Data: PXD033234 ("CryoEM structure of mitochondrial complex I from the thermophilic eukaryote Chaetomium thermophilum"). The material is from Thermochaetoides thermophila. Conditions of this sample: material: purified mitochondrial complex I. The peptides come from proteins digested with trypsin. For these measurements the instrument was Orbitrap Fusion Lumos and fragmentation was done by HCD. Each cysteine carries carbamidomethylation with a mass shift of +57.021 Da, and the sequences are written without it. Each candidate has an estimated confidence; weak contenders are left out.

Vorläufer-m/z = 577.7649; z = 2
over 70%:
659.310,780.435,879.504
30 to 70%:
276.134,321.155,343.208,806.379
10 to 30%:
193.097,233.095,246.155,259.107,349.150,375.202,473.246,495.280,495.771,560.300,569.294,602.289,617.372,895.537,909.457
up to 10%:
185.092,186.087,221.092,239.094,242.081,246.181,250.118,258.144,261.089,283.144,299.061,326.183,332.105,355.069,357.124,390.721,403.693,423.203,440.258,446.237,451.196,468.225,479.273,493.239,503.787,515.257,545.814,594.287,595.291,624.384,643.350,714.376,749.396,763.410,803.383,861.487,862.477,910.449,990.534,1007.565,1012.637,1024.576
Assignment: AGGYFGSGDPAR (almost certain)
Chemical formula: C50H71N15O17; Monoisotopic mass: 1153.5152 Da; Precursor mass error: +0.0 ppm; Bond coverage: 7 of 11; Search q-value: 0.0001; Protein match: Copper homeostasis protein cutC homolog (CTHT_0064910, G0SG37); Protein positions: 563-574
Marked peaks: 246.155 -> y(2)+, 343.208 -> y(3)+, 515.257 -> y(5)+, 602.289 -> y(6)+, 659.310 -> y(7)+, 806.379 -> y(8)+, 403.693 -> y(8)++, 186.087 -> b(3)+, 349.150 -> b(4)+, 326.183 -> y(3)-NH3+, 321.155 -> y(7)-H2O++